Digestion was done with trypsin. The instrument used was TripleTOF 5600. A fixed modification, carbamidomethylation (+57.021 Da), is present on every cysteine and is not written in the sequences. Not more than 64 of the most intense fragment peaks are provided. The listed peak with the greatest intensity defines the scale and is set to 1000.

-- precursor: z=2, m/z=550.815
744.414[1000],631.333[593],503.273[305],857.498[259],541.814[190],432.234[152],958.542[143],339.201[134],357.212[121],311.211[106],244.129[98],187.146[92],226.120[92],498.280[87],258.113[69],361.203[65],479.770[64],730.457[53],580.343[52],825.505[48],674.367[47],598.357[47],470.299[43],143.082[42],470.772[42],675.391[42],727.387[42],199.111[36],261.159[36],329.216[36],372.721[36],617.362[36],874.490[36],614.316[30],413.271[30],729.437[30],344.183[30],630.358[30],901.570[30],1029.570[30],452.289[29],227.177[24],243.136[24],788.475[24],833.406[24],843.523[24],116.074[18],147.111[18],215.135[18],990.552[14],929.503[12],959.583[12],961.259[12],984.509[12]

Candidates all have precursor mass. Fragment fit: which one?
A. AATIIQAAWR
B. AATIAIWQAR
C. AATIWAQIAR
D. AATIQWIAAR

The answer is A, AATIIQAAWR.

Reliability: confident, 99%
What each peak is: {"b2": 143.082, "b3-H2O": 226.120, "II internal": 227.177, "b3": 244.129, "a4": 329.216, "b4-H2O": 339.201, "b4": 357.212, "y2": 361.203, "y3": 432.234, "b5-H2O": 452.289, "b5": 470.299, "y8-H2O^2": 470.772, "y8^2": 479.770, "y4": 503.273, "precursor-H2O^2": 541.814, "b6-H2O": 580.343, "b6": 598.357, "y5": 631.333, "y6-NH3": 727.387, "y6": 744.414, "y7": 857.498, "y8": 958.542, "y9": 1029.570}